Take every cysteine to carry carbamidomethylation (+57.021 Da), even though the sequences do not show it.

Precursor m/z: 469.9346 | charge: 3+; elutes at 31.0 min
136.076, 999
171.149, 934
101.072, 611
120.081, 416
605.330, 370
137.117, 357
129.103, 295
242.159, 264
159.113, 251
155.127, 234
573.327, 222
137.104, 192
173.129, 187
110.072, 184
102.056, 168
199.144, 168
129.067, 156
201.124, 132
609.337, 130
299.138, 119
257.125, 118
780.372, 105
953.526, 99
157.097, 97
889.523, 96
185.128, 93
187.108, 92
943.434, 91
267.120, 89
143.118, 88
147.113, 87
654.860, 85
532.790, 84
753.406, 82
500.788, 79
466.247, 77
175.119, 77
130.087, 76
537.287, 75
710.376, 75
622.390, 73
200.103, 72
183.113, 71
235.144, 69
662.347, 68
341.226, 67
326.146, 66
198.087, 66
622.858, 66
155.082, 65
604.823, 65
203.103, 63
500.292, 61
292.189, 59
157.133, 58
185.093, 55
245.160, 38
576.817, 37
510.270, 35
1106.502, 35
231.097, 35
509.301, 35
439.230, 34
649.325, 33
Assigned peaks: y1+ +K(+8) (155.127); y2+ +S (242.159); y3+ +V (341.226); y6+ +K(+8)EM(ox) (753.406); y8+ +SL (953.526); y10++ +AQ (576.817); y11++ +G (605.330); y12++ +V (654.860); b2+ +VV (199.144); y1-H2O+ (137.117); y9-NH3++ (532.790); y11-CH4SO++ (573.327); y12-CH4SO++ (622.858); a2+ (171.149); GAQ internal (257.125); Q immonium (101.072); E immonium (102.056)
Potential peptides:
* VVGAQSLK(+8)EM(ox)VSK(+8) - 0.99
Modified residues: a heavy SILAC label on K8, oxidation on M10 and a heavy SILAC label on K13; Calculated mass: 1406.7774 Da; Error: +3.2 ppm; Explained intensity: 42%; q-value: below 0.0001; Protein match: 6-phosphogluconate dehydrogenase, decarboxylating (PGD, P52209); Position in protein: 52-64; Neutral mass: 1406.782 Da

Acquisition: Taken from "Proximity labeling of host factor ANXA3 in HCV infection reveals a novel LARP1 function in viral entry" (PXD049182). Recorded for this sample: organism: Homo sapiens; hepatitis C virus; strain: Huh7.5; material: cell lysate streptavidin pull-down; extract: biotinylated proteins, streptavidin enrichment, in-gel trypsin digest. The proteins had been digested by trypsin. Mass spectrometer Q Exactive, fragmentation HCD.